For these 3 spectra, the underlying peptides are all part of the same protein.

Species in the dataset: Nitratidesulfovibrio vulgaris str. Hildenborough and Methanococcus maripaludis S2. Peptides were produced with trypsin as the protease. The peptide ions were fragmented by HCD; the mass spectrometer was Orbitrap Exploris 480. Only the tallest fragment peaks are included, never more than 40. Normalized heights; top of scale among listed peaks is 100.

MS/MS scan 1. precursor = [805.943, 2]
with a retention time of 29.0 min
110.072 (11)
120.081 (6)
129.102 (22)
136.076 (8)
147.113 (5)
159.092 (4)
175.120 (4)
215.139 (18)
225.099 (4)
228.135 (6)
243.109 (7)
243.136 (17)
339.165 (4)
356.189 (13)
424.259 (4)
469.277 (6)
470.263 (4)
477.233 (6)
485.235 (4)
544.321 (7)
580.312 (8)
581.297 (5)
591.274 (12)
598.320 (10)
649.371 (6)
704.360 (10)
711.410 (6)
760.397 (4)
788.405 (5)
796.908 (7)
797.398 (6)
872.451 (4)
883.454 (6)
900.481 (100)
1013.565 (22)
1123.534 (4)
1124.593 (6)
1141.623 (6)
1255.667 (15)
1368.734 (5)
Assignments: 147.11 = y1+, 477.23 = y4+, 591.27 = y5+, 704.36 = y6+, 900.48 = y8+, 1013.57 = y9+, 1141.62 = y10+, 1255.67 = y11+, 243.14 = b2+, 470.26 = b4+, 598.32 = b5+, 711.41 = b6+, 129.10 = y1-H2O+, 883.45 = y8-NH3+, 1124.59 = y10-NH3+, 580.31 = b5-H2O+, 581.30 = b5-NH3+, 215.14 = a2+, 228.14 = IN internal, 243.11 = NQ internal, 424.26 = PVIN internal, 469.28 = IINQ internal
First choice: EIINQLPVINSENK, 99%

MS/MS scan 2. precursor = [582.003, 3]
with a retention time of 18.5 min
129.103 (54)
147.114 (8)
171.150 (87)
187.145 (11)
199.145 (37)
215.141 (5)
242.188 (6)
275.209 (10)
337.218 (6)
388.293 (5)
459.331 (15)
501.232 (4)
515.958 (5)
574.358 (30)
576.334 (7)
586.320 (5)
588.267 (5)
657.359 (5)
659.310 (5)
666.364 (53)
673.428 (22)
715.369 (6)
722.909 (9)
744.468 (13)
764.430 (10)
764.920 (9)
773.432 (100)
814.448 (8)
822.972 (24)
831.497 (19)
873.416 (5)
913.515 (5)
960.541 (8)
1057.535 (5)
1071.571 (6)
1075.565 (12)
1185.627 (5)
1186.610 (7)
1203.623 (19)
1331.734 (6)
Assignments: 147.11 = y1+, 275.21 = y2+, 388.29 = y3+, 459.33 = y4+, 574.36 = y5+, 673.43 = y6+, 337.22 = y6++, 744.47 = y7+, 831.50 = y8+, 960.54 = y9+, 1075.57 = y10+, 1203.62 = y11+, 1331.73 = y12+, 666.36 = y12++, 722.91 = y13++, 773.43 = y14++, 515.96 = y14+++, 822.97 = y15++, 199.15 = b2+, 1071.57 = b10+, 129.10 = y1-H2O+, 1185.63 = y11-H2O+, 1186.61 = y11-NH3+, 657.36 = y12-H2O++, 764.43 = y14-H2O++, 764.92 = y14-NH3++, 814.45 = y15-NH3++, 171.15 = a2+, 576.33 = p-NH3+++, 187.15 = TI-CO internal, 215.14 = TI internal, 242.19 = IK internal, 501.23 = KQDE internal
First choice: VVTIKQDESAVDALKK, 99%

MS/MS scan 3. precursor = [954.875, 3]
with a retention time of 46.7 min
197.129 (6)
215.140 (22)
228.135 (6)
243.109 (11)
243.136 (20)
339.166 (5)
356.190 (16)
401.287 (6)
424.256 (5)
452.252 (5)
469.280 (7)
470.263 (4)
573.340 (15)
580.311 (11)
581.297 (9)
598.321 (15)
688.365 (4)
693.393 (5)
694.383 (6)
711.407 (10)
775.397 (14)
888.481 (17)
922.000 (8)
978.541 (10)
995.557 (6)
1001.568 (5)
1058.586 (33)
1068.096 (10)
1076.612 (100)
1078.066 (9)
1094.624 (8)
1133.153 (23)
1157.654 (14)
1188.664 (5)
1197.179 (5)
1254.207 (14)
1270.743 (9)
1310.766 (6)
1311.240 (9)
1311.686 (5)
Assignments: 401.29 = y3+, 573.34 = y5+, 688.37 = y6+, 775.40 = y7+, 888.48 = y8+, 1001.57 = y9+, 1058.59 = y10+, 1157.65 = y11+, 1270.74 = y12+, 922.00 = y17++, 978.54 = y18++, 1076.61 = y20++, 1133.15 = y21++, 1197.18 = y22++, 1254.21 = y23++, 243.14 = b2+, 470.26 = b4+, 598.32 = b5+, 711.41 = b6+, 1068.10 = y20-NH3++, 1188.66 = y22-NH3++, 452.25 = b4-H2O+, 580.31 = b5-H2O+, 581.30 = b5-NH3+, 693.39 = b6-H2O+, 694.38 = b6-NH3+, 215.14 = a2+, 197.13 = PV internal, 228.14 = IN internal, 243.11 = NQ internal, 424.26 = PVIN internal, 469.28 = IINQ internal
First choice: EIINQLPVINSENKLVGILSDGDILR, 99%

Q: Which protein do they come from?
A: Conserved hypothetical archaeal protein with 2 CBS domains (MMP0407, Q6M064, Methanococcus maripaludis).

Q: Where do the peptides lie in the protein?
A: VVTIKQDESAVDALKK (82-97), EIINQLPVINSENK (106-119), EIINQLPVINSENKLVGILSDGDILR (106-131).

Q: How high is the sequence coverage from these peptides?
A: 31%, that is 42 of 137 residues.